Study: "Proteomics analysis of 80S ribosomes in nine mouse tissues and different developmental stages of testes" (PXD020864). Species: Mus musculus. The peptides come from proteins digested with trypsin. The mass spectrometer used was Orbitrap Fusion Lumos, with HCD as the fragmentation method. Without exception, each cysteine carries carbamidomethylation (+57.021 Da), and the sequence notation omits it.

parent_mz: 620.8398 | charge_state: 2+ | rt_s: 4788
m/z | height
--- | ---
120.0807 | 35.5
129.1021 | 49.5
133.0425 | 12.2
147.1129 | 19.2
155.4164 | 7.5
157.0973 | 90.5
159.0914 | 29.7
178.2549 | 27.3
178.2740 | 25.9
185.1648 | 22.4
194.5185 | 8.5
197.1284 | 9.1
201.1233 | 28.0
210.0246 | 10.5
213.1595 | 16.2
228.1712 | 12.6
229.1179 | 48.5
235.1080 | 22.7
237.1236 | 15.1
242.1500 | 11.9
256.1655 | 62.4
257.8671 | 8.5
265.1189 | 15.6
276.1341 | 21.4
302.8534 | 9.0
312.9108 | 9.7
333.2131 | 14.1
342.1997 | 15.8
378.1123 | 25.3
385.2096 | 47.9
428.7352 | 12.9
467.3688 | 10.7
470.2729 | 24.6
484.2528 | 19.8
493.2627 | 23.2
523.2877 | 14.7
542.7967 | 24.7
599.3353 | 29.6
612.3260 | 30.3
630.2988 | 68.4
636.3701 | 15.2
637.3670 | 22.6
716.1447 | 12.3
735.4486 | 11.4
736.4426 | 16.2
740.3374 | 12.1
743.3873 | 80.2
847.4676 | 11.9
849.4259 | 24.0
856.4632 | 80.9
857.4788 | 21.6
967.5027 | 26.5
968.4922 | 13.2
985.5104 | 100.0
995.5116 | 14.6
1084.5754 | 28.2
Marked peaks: a1 at 129.1021; imm(C(cam)) at 133.0425; y1 at 147.1129; b1 at 157.0973; int(VE-CO) at 201.1233; a2 at 228.1712; int(VE) at 229.1179; b2 at 256.1655; y3 at 333.2131; int(VEL) at 342.1997; b3 at 385.2096; y7 2+ at 428.7352; y4 at 470.2729; y8-H2O 2+ at 484.2528; y8 2+ at 493.2627; y9 2+ at 542.7967; p-NH3 2+ at 612.3260; y5 at 630.2988; y6 at 743.3873; y7 at 856.4632; y8-H2O at 967.5027; y8-NH3 at 968.4922; y8 at 985.5104; b8 at 995.5116; y9 at 1084.5754
Proposed sequence: [Carbamyl]-LVELLCHSVK
How sure: highly likely
Modified residues: carbamylation on the N-terminus; Monoisotopic mass: 1239.6645 Da; Explained intensity: 64%; Cleavages seen: 9 of 9; From protein: Podocalyxin (Podxl, Q9R0M4); Position in protein: 321-330; Neutral mass: 1239.665 Da; Residues whose order the peaks leave open: none